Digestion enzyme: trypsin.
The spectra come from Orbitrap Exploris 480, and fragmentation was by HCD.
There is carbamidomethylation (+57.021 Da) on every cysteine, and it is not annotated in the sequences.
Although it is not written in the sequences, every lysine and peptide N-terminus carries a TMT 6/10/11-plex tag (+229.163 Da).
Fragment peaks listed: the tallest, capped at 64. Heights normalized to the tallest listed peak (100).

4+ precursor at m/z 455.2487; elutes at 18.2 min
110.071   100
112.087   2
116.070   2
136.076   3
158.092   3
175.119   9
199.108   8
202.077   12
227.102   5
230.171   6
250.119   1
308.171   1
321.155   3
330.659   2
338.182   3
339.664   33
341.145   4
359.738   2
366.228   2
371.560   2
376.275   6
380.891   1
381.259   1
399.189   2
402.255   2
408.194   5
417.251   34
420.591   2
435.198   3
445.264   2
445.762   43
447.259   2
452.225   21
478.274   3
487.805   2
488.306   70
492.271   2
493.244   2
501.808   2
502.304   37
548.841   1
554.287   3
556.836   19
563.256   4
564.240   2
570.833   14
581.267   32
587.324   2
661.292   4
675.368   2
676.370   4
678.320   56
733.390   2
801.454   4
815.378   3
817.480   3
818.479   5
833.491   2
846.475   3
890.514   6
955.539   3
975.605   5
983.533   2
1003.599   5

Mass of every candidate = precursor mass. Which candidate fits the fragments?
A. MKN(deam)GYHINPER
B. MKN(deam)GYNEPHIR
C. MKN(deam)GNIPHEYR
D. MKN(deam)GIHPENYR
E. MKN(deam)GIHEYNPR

D - MKN(deam)GIHPENYR.

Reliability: secure, 99%
Matched peaks:
175.119: y1
338.182: y2
452.225: y3
581.267: y4
678.320: y5
339.664: y5^2+
815.378: y6
408.194: y6^2+
493.244: y8^2+
359.738: b2^2+
833.491: b3
417.251: b3^2+
890.514: b4
445.762: b4^2+
1003.599: b5
502.304: b5^2+
570.833: b6^2+
380.891: b6^3+
158.092: y1-NH3
321.155: y2-NH3
435.198: y3-NH3
563.256: y4-H2O
564.240: y4-NH3
661.292: y5-NH3
330.659: y5-H2O^2+
399.189: y6-H2O^2+
675.368: b8-NH3^2+
975.605: a5
199.108: internal-PE-CO
227.102: internal-PE
308.171: internal-GIH
341.145: internal-PEN
110.071: immonium H
112.087: immonium R-NH3
136.076: immonium Y
230.171: intact tag